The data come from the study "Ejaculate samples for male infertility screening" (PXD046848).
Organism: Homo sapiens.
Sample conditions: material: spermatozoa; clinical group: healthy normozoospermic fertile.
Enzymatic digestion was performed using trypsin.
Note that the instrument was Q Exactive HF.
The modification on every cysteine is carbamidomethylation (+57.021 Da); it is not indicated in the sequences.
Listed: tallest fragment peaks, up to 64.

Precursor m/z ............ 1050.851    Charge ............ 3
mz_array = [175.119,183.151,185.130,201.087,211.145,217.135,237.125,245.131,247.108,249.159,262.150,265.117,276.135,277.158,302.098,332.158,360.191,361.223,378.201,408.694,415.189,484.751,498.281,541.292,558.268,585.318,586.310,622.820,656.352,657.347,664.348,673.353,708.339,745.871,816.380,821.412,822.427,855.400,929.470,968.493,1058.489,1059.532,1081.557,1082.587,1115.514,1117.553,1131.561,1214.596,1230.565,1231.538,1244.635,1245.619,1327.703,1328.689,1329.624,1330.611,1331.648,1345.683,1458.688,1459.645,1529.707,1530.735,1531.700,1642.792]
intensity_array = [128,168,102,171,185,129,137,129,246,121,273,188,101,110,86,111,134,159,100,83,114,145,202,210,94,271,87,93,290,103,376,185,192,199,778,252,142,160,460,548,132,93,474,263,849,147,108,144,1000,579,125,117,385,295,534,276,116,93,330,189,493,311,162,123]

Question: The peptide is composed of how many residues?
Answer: Length: 27 residues.

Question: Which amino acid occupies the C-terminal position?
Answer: That is arginine (R).

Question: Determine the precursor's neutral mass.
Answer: The expression (m/z − 1.00728) × 3 evaluates to 3149.531 Da.

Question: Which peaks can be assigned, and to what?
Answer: 175.119 [y1 +R]; 262.150 [y2 +S]; 361.223 [y3 +V]; 498.281 [y4 +H]; 585.318 [y5 +S]; 656.352 [y6 +A]; 816.380 [y7 +C]; 408.694 [y7++]; 929.470 [y8 +I]; 1058.489 [y9 +E]; 1115.514 [y10 +G]; 558.268 [y10++]; 1230.565 [y11 +D]; 1329.624 [y12 +V]; 1458.688 [y13 +E]; 1529.707 [y14 +A]; 1642.792 [y15 +I]; 211.145 [b2 +IP]; 821.412 [b7]; 968.493 [b8 +F]; 1081.557 [b9 +L]; 1244.635 [b10 +Y]; 1345.683 [b11 +T]; 183.151 [a2]; 185.130 [int. IA]; 201.087 [int. AE]; 217.135 [int. PF-CO]; 237.125 [int. YT-CO]; 245.131 [int. PF]; 247.108 [int. YT-H2O]; 249.159 [int. LY-CO]; 265.117 [int. YT]; 276.135 [int. FQ]; 277.158 [int. LY]; 302.098 [int. DGE]; 360.191 [int. LYT-H2O]; 378.201 [int. LYT]; 708.339 [int. PFSTFQ]

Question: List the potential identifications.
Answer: IPFSTFQFLYTYIAEVDGEICASHVSR [98%]

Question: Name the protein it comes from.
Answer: Ropporin-1B (ROPN1B, Q9BZX4), residues 156 to 182.

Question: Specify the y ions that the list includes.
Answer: y1, y2, y3, y4, y5, y6, y7, y8, y9, y10, y11, y12, y13, y14 and y15.

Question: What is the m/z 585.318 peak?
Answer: It is y5 at m/z 585.318: the last 5 residues (SHVSR), charge 1+.